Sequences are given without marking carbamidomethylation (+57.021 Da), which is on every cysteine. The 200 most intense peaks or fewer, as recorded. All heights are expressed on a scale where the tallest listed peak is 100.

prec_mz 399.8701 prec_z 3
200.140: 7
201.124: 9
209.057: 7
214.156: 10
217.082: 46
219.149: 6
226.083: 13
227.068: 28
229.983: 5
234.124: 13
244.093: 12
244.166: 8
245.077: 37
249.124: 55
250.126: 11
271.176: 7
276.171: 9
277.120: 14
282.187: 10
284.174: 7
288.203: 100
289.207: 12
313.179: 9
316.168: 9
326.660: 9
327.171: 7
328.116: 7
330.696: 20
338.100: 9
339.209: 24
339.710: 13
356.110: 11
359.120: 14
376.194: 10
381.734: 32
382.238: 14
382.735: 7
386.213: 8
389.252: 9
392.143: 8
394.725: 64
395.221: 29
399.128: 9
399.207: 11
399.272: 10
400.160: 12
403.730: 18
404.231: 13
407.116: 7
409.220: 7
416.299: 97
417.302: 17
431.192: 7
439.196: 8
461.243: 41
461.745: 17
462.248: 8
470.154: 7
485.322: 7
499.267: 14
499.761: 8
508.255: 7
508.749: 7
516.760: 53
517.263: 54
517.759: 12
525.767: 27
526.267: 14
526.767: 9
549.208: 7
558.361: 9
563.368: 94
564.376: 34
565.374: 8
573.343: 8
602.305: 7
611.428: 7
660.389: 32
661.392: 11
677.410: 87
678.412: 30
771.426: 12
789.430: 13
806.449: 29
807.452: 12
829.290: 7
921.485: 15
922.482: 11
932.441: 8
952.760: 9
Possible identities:
  FEDENFKLR - 99%
Calculated monoisotopic mass: 1196.5826 Da | Error: +4.9 ppm | Bond coverage: 7 of 8 | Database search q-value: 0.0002 | Source protein: Peptidyl-prolyl cis-trans isomerase (LOC113521595, A0A6J1X7S0) | Taxon: Galleria mellonella | Precursor neutral mass: 1196.588 Da | Stretches of unproven order: L8-R9
Ion assignments: 200.14 (y3-NH3^2), 217.08 (internal ED-CO), 226.08 (internal EN-H2O), 227.07 (internal ED-H2O), 244.09 (internal EN), 245.08 (internal ED), 249.12 (a2), 250.13 (a2 M+1), 271.18 (y2-NH3), 276.17 (internal FK), 277.12 (b2), 282.19 (y4^2), 288.20 (y2), 289.21 (y2 M+1), 330.70 (y5-NH3^2), 339.21 (y5^2), 339.71 (y5^2 M+1), 359.12 (internal DEN), 392.14 (b3), 394.73 (y6-H2O^2), 395.22 (y6-NH3^2), 403.73 (y6^2), 404.23 (y6^2 M+1), 416.30 (y3), 417.30 (y3 M+1), 461.24 (y7^2), 461.75 (y7^2 M+1), 462.25 (y7^2 M+2), 516.76 (y8-H2O^2), 517.26 (y8-H2O^2 M+1), 525.77 (y8^2), 526.27 (y8^2 M+1), 526.77 (y8^2 M+2), 563.37 (y4), 564.38 (y4 M+1), 565.37 (y4 M+2), 660.39 (y5-NH3), 661.39 (y5-NH3 M+1), 677.41 (y5), 678.41 (y5 M+1), 789.43 (y6-NH3), 806.45 (y6), 807.45 (y6 M+1), 921.49 (y7), 922.48 (y7 M+1)

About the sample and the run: organism=Galleria mellonella. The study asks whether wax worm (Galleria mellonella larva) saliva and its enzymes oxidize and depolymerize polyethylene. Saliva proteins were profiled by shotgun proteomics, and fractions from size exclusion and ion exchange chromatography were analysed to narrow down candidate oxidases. Recorded for this sample: material: saliva; time: larva; medium: beeswax. Proteins were digested with trypsin. The instrument used was Q Exactive HF.